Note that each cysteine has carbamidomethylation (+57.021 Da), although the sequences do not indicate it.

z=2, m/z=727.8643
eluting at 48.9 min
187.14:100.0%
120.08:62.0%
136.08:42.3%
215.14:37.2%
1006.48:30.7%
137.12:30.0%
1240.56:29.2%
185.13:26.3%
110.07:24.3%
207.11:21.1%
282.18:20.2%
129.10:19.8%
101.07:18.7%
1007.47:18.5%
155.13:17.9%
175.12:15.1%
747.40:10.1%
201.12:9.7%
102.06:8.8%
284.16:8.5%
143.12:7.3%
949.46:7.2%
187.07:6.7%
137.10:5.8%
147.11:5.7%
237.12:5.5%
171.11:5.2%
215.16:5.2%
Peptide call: TLSFGSDLNYATR(+10.01)
Estimated confidence: 0.85
Next best: none
Molecular formula: C57[13C]6H97N13[15N]4O22 | Calculated monoisotopic mass: 1453.7077 Da | Intensity explained: 61% | From protein: Eukaryotic translation initiation factor 3 subunit A (EIF3A, Q14152) | Position in protein: 490-502 | Stretches of unproven order: T1-L2, S3-F4, S6-D7, L8-T12
Peak identities: a2 (187.14), immonium F (120.08), immonium Y (136.08), b2 (215.14), y9 (1006.48), y11 (1240.56), y1 (185.13), y6 (747.40), internal-LS (201.12), b3-H2O (284.16), y8 (949.46)

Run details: Digested with trypsin. Tandem mass spectra were obtained on Q Exactive by means of HCD fragmentation.